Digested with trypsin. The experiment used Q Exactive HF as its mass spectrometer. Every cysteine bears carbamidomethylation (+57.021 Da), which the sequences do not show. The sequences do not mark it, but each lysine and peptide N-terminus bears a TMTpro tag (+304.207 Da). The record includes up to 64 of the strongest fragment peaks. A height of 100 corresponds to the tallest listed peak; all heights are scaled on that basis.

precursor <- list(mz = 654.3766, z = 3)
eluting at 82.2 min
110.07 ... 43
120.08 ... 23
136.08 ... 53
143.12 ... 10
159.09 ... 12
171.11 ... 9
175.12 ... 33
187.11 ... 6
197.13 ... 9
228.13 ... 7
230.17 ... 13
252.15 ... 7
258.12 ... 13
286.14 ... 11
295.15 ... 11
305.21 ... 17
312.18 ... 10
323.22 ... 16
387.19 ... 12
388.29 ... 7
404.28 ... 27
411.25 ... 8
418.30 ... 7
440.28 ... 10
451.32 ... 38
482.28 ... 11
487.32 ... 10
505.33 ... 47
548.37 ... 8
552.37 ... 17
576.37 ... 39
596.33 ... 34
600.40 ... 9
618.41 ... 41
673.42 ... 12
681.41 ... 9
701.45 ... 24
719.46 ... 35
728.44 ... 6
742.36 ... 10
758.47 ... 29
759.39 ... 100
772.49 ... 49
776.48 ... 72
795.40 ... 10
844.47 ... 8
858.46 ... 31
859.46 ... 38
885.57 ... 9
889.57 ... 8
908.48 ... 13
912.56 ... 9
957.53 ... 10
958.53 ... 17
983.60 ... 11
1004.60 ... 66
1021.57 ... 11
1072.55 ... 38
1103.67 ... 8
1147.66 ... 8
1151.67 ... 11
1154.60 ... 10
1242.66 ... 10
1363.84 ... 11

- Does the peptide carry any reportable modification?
  No, nothing to report.

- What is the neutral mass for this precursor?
  Result 1960.108 Da; calc: (m/z − 1.00728) × 3.

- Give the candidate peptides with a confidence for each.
  VTLTGLDVVYNAVHR (firm, 99%)

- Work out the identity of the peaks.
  {"y6": 759.39, "b5": 776.48, "b7": 1004.60, "Imm-Y": 136.08, "b2": 505.33, "Imm-H": 110.07, "b3": 618.41, "y9": 1072.55, "b4": 719.46, "y5": 596.33, "y1": 175.12, "y7": 858.46, "b5-H2O": 758.47, "b1": 404.28, "b4-H2O": 701.45, "cleaved tag": 305.21, "internal-TGLD": 387.19, "y4": 482.28, "y2-NH3": 295.15, "internal-GLD": 286.14, "y6-NH3": 742.36, "internal-GL-CO": 143.12, "y2": 312.18, "b2-H2O": 487.32, "y11": 1242.66, "y8": 957.53, "b3-H2O": 600.40, "internal-GL": 171.11, "b8": 1103.67, "y3": 411.25, "b6": 889.57}

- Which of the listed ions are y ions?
  y1, y2, y3, y4, y5, y6, y7, y8, y9 and y11.

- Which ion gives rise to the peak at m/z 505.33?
  You are looking at b2 at m/z 505.33, which corresponds to the first 2 residues (VT), charge 1+.

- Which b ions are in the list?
  b1, b2, b3, b4, b5, b6, b7 and b8.

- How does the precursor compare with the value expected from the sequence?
  Theoretical m/z 654.3762; mass error +0.7 ppm.